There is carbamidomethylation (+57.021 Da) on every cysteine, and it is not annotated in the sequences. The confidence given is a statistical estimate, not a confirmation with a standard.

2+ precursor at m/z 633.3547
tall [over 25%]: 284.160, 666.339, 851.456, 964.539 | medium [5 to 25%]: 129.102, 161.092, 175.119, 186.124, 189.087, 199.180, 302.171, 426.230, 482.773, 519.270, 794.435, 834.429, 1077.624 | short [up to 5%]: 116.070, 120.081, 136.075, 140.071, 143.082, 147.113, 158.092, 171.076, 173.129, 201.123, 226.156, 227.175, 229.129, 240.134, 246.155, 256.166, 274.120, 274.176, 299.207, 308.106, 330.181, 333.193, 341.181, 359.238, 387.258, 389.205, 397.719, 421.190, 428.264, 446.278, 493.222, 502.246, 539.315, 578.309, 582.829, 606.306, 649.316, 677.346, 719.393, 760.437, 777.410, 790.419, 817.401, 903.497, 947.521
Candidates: {"TSIIGKFCIAR": "very strong"}
Molecular formula: C56H96N16O15S | Calculated monoisotopic mass: 1264.6962 Da | Precursor error: -1.1 ppm | Cleavages seen: 10 of 10 | Measured neutral mass: 1264.695 Da
Labelled peaks:
F immonium: 120.081
y1-NH3: 158.092
a2: 161.092
b2-H2O: 171.076
int SI-CO: 173.129
y1: 175.119
int GK: 186.124
b2: 189.087
int II-CO: 199.180
int SI: 201.123
int II: 227.175
y2-NH3: 229.129
y2: 246.155
int CI: 274.120
a3: 274.176
b3-H2O: 284.160
int IGK: 299.207
b3: 302.171
int FC: 308.106
int GKF: 333.193
y3: 359.238
y6-NH3++: 389.205
y6++: 397.719
int FCI: 421.190
y7++: 426.230
int IGKF: 446.278
y8++: 482.773
int GKFC: 493.222
y4-NH3: 502.246
y4: 519.270
y9++: 539.315
y10++: 582.829
y5-NH3: 649.316
y5: 666.339
y6-NH3: 777.410
y6: 794.435
y7-NH3: 834.429
y7: 851.456
y8-NH3: 947.521
y8: 964.539
y9: 1077.624

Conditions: Experimental condition: run type: standard. Fragmentation = HCD. Origin: chemical peptide synthesis.